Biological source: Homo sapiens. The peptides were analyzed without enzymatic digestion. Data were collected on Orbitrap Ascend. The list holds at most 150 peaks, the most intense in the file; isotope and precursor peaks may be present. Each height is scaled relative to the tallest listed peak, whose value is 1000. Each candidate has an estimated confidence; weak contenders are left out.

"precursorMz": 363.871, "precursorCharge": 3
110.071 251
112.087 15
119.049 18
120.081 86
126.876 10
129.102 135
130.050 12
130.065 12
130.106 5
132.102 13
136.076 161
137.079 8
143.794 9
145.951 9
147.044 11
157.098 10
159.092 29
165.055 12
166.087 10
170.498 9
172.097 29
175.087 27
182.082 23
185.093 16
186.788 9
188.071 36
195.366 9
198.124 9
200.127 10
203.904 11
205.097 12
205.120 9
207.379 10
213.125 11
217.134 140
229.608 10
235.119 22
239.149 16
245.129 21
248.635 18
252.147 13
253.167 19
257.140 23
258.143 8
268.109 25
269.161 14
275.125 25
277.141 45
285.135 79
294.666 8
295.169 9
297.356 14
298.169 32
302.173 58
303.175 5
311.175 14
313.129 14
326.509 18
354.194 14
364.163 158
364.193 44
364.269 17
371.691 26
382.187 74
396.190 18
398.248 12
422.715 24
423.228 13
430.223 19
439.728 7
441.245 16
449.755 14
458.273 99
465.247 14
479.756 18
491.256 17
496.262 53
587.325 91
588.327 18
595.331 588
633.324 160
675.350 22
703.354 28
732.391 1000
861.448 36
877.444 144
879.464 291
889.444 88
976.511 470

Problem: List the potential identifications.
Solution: IPFHHRPSV [almost certain, 99%]

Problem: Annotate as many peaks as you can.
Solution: 732.391 (y6); 595.331 (y5); 976.511 (y8); 879.464 (y7); 110.071 (immonium H); 217.134 (int. PF-CO); 458.273 (y4); 120.081 (immonium F); 285.135 (int. FH); 382.187 (int. PFH); 302.173 (y3); 861.448 (y7-H2O); 298.169 (y5++); 275.125 (int. HH); 257.140 (int. FH-CO); 675.350 (int. PFHHR); 245.129 (int. PF); 479.756 (y8-H2O++); 441.245 (y4-NH3); 185.093 (int. PS); 112.087 (immonium R-NH3); 157.098 (int. PS-CO); 205.120 (y2); 258.143 (int. FH-CO isotope); 303.175 (y3 isotope)

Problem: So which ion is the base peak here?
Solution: It is y6 at m/z 732.391: the last 6 residues (HHRPSV), charge 1+.